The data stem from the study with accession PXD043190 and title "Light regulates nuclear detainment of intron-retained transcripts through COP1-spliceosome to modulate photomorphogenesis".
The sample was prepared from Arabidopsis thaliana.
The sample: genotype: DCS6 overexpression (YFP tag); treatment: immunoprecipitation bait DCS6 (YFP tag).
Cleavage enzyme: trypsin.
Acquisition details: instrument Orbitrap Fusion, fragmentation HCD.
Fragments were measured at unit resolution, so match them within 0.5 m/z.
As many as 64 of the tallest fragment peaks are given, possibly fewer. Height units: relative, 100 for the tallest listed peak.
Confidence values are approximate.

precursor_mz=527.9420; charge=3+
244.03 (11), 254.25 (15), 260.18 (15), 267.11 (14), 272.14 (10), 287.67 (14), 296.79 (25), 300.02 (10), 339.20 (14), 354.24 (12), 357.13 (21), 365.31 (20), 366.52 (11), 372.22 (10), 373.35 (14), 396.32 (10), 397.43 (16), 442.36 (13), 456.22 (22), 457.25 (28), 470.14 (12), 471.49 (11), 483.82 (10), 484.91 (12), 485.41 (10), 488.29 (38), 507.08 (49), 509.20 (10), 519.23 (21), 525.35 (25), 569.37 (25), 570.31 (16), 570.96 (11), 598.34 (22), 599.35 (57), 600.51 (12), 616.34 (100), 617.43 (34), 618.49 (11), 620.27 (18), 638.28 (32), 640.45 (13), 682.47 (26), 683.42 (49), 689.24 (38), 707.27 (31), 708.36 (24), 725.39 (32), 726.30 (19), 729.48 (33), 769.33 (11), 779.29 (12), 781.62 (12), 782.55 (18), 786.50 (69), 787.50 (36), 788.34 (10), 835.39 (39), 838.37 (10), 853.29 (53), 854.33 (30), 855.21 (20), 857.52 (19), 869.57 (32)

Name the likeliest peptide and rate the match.
EEHELSAGIQDLLK (prob. 99%)

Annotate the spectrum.
616.34: y5, 786.50: y7, 853.29: b8, 488.29: y4, 787.50: y7 isotope, 617.43: y5 isotope, 729.48: y6, 725.39: b6, 638.28: b5, 707.27: b6-H2O, 854.33: b8 isotope, 598.34: y5-H2O, 726.30: b6 isotope, 857.52: y8, 620.27: b5-H2O, 260.18: y2, 373.35: y3, 483.82: b9++

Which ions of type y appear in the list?
y2, y3, y4, y5, y6, y7 and y8.